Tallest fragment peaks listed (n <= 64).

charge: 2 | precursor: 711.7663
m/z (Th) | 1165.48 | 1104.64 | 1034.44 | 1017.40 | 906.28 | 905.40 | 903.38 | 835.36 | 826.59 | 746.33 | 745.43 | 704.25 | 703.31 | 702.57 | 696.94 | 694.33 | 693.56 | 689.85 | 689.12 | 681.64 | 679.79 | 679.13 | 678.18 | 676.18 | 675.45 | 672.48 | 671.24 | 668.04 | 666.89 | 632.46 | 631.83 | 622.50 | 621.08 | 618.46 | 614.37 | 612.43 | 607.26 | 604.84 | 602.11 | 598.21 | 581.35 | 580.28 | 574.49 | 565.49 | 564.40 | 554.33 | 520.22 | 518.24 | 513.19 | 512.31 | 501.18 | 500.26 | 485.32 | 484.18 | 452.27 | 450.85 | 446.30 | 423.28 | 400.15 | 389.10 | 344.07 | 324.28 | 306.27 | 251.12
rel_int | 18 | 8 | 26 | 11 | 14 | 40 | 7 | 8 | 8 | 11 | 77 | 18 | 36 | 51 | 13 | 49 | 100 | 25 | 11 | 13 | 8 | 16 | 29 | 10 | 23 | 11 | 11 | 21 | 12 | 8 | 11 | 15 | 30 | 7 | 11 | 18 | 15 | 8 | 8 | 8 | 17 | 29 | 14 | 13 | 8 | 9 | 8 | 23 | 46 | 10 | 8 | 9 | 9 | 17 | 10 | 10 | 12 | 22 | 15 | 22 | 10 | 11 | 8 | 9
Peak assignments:
389.10  b_3
500.26  b_4-H2O
518.24  b_4
520.22  y_4
631.83  y_10^2
678.18  b_5
679.13  b_5 M+1
702.57  precursor-H2O^2
745.43  y_6
746.33  y_6 M+1
903.38  b_7
905.40  y_7
906.28  y_7 M+1
1017.40  b_8
1034.44  y_8
1165.48  y_9
Candidates:
- C(+57.02)PMEC(+57.02)PQNSHY 99%
Precursor mass error: +1.3 ppm | Intensity explained: 32% | Protein match: IgGFc-binding protein (FCGBP, Q9Y6R7) | Neutral mass: 1421.518 Da | Stretches of unproven order: P6-Q7, S9-Y11

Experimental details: The sample was obtained from Homo sapiens. The digestion used chymotrypsin. Note that fragmentation was by CID. Low-resolution MS/MS; allow 0.5 m/z on fragment masses.